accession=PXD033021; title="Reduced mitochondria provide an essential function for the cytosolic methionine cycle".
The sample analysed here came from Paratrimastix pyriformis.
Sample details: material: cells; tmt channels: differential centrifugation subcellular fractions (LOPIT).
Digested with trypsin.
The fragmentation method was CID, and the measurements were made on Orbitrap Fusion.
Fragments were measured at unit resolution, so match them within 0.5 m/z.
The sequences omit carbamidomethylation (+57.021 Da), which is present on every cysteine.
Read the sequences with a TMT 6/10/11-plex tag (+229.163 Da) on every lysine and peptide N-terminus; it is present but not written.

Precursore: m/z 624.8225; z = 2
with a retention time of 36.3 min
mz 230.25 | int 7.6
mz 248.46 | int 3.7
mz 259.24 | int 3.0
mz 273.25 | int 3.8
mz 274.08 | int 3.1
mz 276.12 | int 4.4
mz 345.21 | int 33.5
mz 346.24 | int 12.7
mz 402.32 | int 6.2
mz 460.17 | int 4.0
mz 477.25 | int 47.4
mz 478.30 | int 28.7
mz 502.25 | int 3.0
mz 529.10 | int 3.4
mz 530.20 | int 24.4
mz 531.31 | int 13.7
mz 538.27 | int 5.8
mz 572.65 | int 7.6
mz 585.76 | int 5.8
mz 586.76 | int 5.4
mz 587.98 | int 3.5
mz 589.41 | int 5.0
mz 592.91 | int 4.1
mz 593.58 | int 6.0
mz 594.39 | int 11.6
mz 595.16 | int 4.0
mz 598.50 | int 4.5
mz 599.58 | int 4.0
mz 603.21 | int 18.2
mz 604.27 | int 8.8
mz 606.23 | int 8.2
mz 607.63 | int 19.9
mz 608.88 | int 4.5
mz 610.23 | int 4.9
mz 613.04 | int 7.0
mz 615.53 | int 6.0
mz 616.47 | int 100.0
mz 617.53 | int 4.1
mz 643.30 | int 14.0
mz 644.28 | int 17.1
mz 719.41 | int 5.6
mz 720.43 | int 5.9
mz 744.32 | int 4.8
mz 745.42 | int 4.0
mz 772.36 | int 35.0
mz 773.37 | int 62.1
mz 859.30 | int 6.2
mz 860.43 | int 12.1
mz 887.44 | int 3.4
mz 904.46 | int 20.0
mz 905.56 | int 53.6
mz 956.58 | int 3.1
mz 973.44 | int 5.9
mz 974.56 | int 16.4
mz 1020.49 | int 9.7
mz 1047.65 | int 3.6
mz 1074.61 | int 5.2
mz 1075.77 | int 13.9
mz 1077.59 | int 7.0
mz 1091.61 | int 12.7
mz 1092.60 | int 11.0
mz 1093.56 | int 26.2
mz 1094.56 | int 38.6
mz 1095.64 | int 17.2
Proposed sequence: DGQIESNTR
Assignment confidence: 99%
Alternative assignments: nothing close
Mods: only the fixed ones | Precursor mass error: -0.3 ppm | Matched intensity: 26% | Bond coverage: 8 of 8 | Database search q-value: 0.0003 | From protein: Phosphoglycerate kinase (PGK, A0SNX2) | Precursor neutral mass: 1247.630 Da
Peak annotations: {"y2": 276.12, "b1": 345.21, "b2": 402.32, "y4-NH3": 460.17, "y4": 477.25, "a3": 502.25, "b3": 530.20, "y5": 606.23, "b4": 643.30, "y6": 719.41, "b5": 772.36, "b6": 859.30, "y8-NH3": 887.44, "y8": 904.46, "b7": 973.44, "b8": 1074.61}